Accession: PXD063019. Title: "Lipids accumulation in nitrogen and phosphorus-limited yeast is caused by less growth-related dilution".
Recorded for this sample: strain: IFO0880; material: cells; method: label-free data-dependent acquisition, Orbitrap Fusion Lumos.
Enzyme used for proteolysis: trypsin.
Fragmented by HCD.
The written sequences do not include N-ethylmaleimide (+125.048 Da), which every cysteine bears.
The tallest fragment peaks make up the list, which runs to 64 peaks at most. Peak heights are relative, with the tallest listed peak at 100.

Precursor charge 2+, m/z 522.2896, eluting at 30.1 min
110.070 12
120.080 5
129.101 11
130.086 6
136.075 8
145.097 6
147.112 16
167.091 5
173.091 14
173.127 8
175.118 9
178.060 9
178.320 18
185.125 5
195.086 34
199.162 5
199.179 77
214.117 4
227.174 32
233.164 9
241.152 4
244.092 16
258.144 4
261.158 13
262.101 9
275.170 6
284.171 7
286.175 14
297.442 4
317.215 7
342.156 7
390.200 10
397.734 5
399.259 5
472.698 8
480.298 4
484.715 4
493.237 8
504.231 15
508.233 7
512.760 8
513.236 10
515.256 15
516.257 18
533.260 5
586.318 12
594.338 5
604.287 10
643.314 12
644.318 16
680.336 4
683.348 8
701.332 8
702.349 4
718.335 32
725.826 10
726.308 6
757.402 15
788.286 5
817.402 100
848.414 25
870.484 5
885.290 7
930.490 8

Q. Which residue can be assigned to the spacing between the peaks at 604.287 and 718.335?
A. Between the peaks lies a gap of 114.048, matching asparagine (N), for which the residue mass is 114.043.

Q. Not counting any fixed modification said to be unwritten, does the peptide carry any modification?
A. No.

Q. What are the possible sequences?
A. LIVNAEEQK, probability 0.99

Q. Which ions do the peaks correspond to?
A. 129.10: y(1)-H2O, 130.09: y(1)-NH3, 147.11: y(1), 199.18: a(2), 227.17: b(2), 258.14: y(2)-NH3, 275.17: y(2), 533.26: y(4), 604.29: y(5), 718.34: y(6), 817.40: y(7), 930.49: y(8)

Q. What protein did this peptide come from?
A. RHTO0S08e01288g1_1 (RHTO0S_08e01288g, A0A061B0P7, Rhodotorula toruloides), residues 508 to 516; the same sequence is also encoded elsewhere (other genes: 2).